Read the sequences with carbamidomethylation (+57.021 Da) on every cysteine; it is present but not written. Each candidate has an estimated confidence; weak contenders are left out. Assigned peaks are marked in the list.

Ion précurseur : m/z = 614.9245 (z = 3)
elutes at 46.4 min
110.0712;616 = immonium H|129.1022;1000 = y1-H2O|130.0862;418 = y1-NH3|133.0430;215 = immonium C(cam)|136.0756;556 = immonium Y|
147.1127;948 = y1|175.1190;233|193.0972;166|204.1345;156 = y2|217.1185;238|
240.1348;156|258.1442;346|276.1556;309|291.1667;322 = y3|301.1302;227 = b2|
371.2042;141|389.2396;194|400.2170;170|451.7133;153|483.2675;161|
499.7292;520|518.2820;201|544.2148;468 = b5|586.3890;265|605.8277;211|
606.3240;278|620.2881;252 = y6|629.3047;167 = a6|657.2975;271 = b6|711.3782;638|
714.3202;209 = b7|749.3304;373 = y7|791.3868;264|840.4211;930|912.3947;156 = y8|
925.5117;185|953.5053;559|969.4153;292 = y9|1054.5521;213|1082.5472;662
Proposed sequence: HYGEGIGCGYEDDVSGK
Estimated confidence: high, 99%
Modifications: only the fixed ones
Molecular formula: C77H111N21O30S
Theoretical neutral mass: 1841.7526 Da
Error: -0.5 ppm
Share of listed intensity explained: 48%
Cleavages seen: 11 of 16
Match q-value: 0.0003
Residues the ladder does not order: H1-Y2, G3-G5, D12-V14
Likely co-fragmented peptide: RTPQLDELEK [z=2] - y2 276.16, y3 389.24, b4 483.27, y4 518.28, b6 711.38, b7 840.42, b8 953.51, b9 1082.55

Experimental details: Proteolysis was carried out with trypsin. Setup: Orbitrap Exploris 480, HCD.